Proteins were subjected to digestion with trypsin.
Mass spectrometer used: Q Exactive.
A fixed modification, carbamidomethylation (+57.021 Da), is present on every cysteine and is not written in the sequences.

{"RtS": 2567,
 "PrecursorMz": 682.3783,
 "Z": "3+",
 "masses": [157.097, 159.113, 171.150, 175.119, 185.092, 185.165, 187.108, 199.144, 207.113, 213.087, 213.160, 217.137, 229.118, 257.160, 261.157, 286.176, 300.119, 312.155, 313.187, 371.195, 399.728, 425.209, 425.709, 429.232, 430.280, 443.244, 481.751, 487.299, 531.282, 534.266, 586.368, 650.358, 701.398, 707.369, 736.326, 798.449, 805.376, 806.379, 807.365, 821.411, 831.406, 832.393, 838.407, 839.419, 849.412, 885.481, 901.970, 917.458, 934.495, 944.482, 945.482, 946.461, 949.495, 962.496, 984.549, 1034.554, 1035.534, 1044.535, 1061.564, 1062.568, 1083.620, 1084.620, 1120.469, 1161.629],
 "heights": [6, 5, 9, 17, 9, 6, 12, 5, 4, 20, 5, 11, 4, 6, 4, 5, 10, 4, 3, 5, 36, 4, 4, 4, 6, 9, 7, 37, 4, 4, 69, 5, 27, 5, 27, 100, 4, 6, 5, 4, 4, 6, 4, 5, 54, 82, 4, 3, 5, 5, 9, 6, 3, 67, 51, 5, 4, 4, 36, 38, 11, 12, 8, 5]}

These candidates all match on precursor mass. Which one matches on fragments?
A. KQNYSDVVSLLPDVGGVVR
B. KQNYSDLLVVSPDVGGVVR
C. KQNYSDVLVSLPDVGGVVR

KQNYSDLLVVSPDVGGVVR, option B. The b and y ions that match come to 10 for A, 20 for B and 10 for C.

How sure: very high
Marked peaks: 157.097 (internal VG) | 159.113 (internal VS-CO) | 171.150 (internal VV-CO) | 175.119 (y1+) | 185.092 (internal SP) | 185.165 (internal LV-CO) | 187.108 (internal VS) | 199.144 (internal VV) | 213.087 (internal PD) | 213.160 (internal LV) | 229.118 (internal DL) | 257.160 (b2+) | 286.176 (internal VVS) | 300.119 (internal SPD) | 312.155 (internal PDV) | 313.187 (internal VGGV) | 399.728 (y8++) | 425.209 (b7++) | 425.709 (b7++ isotope) | 429.232 (internal SDLL) | 430.280 (y4+) | 443.244 (y9++) | 481.751 (b8++) | 487.299 (y5+) | 531.282 (b9++) | 534.266 (b4+) | 586.368 (y6+) | 701.398 (y7+) | 736.326 (b6+) | 798.449 (y8+) | 821.411 (a7+) | 831.406 (b7-H2O+) | 832.393 (b7-NH3+) | 849.412 (b7+) | 885.481 (y9+) | 934.495 (a8+) | 944.482 (b8-H2O+) | 962.496 (b8+) | 984.549 (y10+) | 1044.535 (b9-NH3+) | 1061.564 (b9+) | 1062.568 (b9+ isotope) | 1083.620 (y11+) | 1084.620 (y11+ isotope)